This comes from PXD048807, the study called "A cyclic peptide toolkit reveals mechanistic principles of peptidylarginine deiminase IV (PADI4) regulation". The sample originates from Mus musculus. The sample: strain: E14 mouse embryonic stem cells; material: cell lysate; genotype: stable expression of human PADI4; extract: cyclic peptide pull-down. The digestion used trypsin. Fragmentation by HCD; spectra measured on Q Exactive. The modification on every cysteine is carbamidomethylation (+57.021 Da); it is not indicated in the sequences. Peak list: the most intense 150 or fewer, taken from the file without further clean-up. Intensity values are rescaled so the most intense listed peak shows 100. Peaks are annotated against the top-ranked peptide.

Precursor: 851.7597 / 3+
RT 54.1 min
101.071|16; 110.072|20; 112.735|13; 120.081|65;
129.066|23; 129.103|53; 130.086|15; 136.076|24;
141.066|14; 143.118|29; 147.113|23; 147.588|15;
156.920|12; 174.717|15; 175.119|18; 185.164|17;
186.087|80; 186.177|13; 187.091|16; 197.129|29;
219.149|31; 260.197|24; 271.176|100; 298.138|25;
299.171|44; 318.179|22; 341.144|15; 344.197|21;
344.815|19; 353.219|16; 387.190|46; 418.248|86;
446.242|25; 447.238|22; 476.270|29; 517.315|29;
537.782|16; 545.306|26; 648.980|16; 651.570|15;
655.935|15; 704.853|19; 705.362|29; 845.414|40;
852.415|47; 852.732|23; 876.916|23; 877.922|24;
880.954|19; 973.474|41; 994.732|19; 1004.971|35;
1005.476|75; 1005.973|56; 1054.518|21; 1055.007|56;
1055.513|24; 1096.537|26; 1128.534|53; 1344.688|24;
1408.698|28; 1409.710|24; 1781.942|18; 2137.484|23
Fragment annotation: 147.113 y1 +K, 260.197 y2 +L, 476.270 y4 +SE, 1408.698 y12, 704.853 y12++, 876.916 y16++, 1004.971 y19++ +GQA, 1054.518 y20++ +V, 129.066 b2 +GA, 186.087 b3 +G, 299.171 b4 +L, 446.242 b5 +F, 545.306 b6 +V, 129.103 y1-H2O, 130.086 y1-NH3, 1128.534 b13-NH3, 101.071 a2, 271.176 a4, 418.248 a5, 517.315 a6, 318.179 int(GLF), 120.081 imm. F, 187.091 b3 isotope, 1005.476 y19++ isotope, 1005.973 y19++ 2nd isotope, 1409.710 y12 isotope
Candidates:
#1 GAGLFVGQAGTADPDKFQGM(ox)ISELK (0.90)
Chemical formula: C112H177N29O37S
Theoretical neutral mass: 2552.2581 Da
Matched intensity: 53%
Bonds covered: 10 of 24
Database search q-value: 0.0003
From protein: Collagen alpha-1(XVIII) chain (Col18a1, P39061)
Taxon: Mus musculus